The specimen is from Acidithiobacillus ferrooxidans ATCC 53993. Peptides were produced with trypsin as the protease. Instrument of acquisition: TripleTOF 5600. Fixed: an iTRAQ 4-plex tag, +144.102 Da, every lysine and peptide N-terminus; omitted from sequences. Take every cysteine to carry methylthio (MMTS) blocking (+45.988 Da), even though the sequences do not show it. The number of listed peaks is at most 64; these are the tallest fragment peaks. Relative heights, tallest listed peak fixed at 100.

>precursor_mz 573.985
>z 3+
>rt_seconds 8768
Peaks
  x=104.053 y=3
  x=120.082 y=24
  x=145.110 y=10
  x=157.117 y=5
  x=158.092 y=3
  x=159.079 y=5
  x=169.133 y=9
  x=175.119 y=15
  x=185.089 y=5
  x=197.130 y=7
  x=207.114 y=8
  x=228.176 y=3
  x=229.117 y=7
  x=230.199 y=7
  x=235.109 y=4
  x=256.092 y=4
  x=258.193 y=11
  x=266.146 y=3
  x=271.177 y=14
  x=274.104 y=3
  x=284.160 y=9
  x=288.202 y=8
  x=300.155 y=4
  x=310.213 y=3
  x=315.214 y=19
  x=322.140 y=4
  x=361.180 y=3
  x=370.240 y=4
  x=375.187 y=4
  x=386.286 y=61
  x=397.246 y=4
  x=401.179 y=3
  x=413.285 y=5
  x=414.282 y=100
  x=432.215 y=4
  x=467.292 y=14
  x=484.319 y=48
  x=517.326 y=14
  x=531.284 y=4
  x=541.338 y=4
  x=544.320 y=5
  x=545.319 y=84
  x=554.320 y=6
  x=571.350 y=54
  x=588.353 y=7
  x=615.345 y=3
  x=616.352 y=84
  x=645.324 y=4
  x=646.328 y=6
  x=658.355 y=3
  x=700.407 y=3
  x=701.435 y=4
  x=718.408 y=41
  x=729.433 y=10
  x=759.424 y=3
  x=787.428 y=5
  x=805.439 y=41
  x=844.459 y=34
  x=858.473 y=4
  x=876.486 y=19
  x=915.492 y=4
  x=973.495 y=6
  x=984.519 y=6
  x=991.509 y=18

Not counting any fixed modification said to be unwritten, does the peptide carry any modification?
No, none.

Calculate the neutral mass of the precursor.
It comes to 1718.933 Da, via (m/z − 1.00728) × 3.

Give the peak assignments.
immonium M = 104.053; immonium F = 120.082; y1-NH3 = 158.092; y1 = 175.119; internal SP = 185.089; internal LD = 229.117; a1 = 230.199; b1 = 258.193; internal SPV-H2O = 266.146; y2-NH3 = 271.177; internal SPV = 284.160; y2 = 288.202; internal ALD = 300.155; b2 = 315.214; y3-NH3 = 370.240; a3 = 386.286; b3 = 414.282; y4-NH3 = 467.292; y4 = 484.319; a4 = 517.326; b4 = 545.319; y5-NH3 = 554.320; y5 = 571.350; b5 = 616.352; y12-NH3++ = 645.324; y6-H2O = 700.407; y6 = 718.408; b6 = 729.433; y7-H2O = 787.428; y7 = 805.439; b7 = 844.459; y8-H2O = 858.473; y8 = 876.486; b8 = 915.492; y9-H2O = 973.495; b9-H2O = 984.519; y9 = 991.509

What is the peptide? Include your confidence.
1. IGVMALDASFSPVLR: 99%

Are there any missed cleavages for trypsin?
No missed cleavages.

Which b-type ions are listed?
b1, b2, b3, b4, b5, b6, b7 and b8.